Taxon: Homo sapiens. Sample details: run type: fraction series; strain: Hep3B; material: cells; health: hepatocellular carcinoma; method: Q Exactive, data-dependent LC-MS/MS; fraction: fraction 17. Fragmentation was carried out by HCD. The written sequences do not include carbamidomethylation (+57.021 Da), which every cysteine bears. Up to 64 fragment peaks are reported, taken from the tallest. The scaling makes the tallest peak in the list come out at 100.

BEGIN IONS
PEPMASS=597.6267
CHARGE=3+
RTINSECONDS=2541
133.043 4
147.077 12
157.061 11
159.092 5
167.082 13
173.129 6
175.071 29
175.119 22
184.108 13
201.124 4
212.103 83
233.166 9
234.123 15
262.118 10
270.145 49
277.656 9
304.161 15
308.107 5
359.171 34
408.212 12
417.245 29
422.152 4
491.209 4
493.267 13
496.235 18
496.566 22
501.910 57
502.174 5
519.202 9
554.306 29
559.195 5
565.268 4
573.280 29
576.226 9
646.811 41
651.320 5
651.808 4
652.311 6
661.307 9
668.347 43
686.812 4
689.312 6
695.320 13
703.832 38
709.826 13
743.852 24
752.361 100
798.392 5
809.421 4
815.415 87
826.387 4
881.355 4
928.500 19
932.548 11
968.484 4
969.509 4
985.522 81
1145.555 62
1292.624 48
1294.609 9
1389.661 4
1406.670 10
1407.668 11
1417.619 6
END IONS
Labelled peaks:
133.043,immonium C(cam)
147.077,a2
157.061,b2-18
173.129,int(SL-28)
175.071,b2
175.119,y1
184.108,int(PN-28)
201.124,int(SL)
212.103,int(PN)
234.123,int(NF-28)
262.118,int(NF)
270.145,b3-18
277.656,y4^2
304.161,y2
308.107,int(FC)
359.171,int(PNF)
408.212,y6^2
417.245,y3
422.152,int(NFC)
493.267,y8^2
501.910,y12^3
519.202,int(PNFC)
554.306,y4
573.280,y9^2
576.226,int(PNFCG)
646.811,y10^2
651.320,y5-17
668.347,y5
689.312,int(PNFCGI)
695.320,y11-17^2
703.832,y11^2
743.852,y12-17^2
752.361,y12^2
798.392,y6-17
815.415,y6
928.500,y7
985.522,y8
1145.555,y9
1292.624,y10
1406.670,y11
1407.668,y11 M+1
Putative peptide: SSLPNFCGIFNHLER
Certainty: 99%
Chemical formula: C79H119N23O23S
Mass error: +0.7 ppm
Explained intensity: 87%
Protein match: KH domain-containing RNA-binding protein QKI (QKI, Q96PU8)
Precursor neutral mass: 1789.858 Da
Order not fixed by the main ion series: none